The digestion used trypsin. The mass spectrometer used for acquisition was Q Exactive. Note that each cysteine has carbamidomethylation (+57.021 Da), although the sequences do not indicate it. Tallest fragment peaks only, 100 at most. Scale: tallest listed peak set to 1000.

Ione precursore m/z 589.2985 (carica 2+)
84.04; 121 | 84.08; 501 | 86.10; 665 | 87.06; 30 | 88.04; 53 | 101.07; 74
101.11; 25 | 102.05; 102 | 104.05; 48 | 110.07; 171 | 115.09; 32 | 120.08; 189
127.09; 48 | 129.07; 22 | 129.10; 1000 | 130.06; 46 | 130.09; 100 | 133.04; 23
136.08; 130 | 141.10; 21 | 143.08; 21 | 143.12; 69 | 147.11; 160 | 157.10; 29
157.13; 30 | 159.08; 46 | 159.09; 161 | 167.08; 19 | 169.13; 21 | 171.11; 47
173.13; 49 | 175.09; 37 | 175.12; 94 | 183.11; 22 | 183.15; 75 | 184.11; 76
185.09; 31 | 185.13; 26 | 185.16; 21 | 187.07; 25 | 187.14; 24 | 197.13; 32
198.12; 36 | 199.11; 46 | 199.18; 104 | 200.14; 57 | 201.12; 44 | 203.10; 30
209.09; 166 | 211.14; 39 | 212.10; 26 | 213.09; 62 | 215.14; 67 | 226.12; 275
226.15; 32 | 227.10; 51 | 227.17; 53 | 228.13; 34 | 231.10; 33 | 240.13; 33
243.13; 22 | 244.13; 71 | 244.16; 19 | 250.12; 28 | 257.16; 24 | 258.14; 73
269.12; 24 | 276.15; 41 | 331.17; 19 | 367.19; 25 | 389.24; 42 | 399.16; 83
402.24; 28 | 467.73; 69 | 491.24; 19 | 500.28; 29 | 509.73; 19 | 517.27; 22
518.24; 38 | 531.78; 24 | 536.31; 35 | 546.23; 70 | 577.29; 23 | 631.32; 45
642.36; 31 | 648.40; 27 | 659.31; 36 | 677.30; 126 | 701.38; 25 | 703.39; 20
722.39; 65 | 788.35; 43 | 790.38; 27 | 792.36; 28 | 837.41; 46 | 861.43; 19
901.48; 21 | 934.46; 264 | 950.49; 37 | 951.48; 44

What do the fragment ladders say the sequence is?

The neutral mass calculated from the precursor m/z 589.2985 and charge 2+ is 1176.582 Da.

y fragments, read from the C-terminus, starting with one water and one proton (19.018):
y1 147.11: +128.09 = K
y2 276.15: +129.04 = E
y3 389.24: +113.09 = L/I
y4 536.31: +147.07 = F
y5 722.39: +186.08 = W
y6 837.41: +115.02 = D
y7 934.46: +97.05 = P
From the last y ion up to MH+: 243.13 = perhaps D + K, or R + S (order unknown)

Result: [243.13 Da]PDWFLEK, incomplete where a mass is shown. Each L may be isoleucine.

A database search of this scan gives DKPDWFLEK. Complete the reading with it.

The gap of 243.13 is DK, calculated 243.122.
The whole peptide comes to 1176.582 Da, against 1176.582 measured.

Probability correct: 0.99
Interpreted peaks: 147.11 is y1; 276.15 is y2; 389.24 is y3; 536.31 is y4; 722.39 is y5; 837.41 is y6; 934.46 is y7; 467.73 is y7(2+); 531.78 is y8(2+); 244.13 is b2; 129.10 is y1-18; 130.09 is y1-17; 258.14 is y2-18; 226.12 is b2-18; 227.10 is b2-17; 88.04 is a1; 399.16 is int. PDW; 546.23 is int. PDWF; 659.31 is int. PDWFL; 84.04 is E-18 immonium; 84.08 is K-17 immonium; 86.10 is L/I immonium; 101.11 is K immonium; 102.05 is E immonium; 120.08 is F immonium; 159.09 is W immonium
Probably mixed in: DADKETQWICDQVR, 3+, precursor 588.61. Ions: 175.12 is y1; 187.07 is b2; 402.24 is y3; 517.27 is y4; 677.30 is y5; 790.38 is y6